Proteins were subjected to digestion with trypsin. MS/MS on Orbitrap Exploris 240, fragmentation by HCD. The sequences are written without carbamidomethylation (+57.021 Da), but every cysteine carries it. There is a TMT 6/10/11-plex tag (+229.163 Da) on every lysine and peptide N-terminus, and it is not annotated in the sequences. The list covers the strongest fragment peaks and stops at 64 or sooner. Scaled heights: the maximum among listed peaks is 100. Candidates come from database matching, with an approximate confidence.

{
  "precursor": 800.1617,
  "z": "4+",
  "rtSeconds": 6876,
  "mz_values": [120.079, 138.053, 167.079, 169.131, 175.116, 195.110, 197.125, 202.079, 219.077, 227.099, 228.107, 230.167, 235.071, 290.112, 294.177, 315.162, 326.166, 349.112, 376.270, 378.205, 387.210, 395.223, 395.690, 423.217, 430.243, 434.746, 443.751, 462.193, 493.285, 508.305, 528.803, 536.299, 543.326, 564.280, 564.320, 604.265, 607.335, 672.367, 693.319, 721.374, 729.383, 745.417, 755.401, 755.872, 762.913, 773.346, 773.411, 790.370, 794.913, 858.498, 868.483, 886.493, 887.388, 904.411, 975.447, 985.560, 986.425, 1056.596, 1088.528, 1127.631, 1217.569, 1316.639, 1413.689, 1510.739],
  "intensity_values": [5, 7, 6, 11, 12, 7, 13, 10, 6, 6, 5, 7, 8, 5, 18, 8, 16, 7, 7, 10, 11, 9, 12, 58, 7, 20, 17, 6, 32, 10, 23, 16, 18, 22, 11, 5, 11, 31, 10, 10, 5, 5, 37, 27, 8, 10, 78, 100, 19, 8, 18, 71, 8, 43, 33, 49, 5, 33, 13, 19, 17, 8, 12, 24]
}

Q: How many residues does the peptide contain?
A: The peptide is 27 residues long.

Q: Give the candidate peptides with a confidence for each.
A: EAIETIVAAM(ox)SNLVPPVELANPENQFR
How sure: 0.99

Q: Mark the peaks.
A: 120.08 [immonium F], 169.13 [int VP-CO], 175.12 [y1], 195.11 [int PP], 197.13 [int VP], 202.08 [int SN], 219.08 [int AM(ox)], 227.10 [int PE], 230.17 [whole tag], 235.07 [int M(ox)S], 290.11 [int AAM(ox)], 294.18 [int VPP], 315.16 [int SNL], 326.17 [int PVE], 349.11 [int M(ox)SN], 395.69 [y6²⁺], 423.22 [int PPVE], 430.24 [b2], 462.19 [int M(ox)SNL], 536.30 [int PPVEL], 543.33 [b3], 564.28 [y4], 607.34 [int PPVELA], 672.37 [b4], 693.32 [y5], 745.42 [a5], 755.40 [b5-H2O], 755.87 [y13²⁺], 773.35 [y6-NH3], 773.41 [b5], 790.37 [y6], 858.50 [a6], 868.48 [b6-H2O], 886.49 [b6], 887.39 [y7-NH3], 904.41 [y7], 975.45 [y8], 985.56 [b7], 1056.60 [b8], 1088.53 [y9], 1127.63 [b9], 1217.57 [y10], 1316.64 [y11], 1413.69 [y12], 1510.74 [y13]

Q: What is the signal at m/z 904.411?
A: m/z 904.411: y7, the last 7 residues (NPENQFR), charge 1+.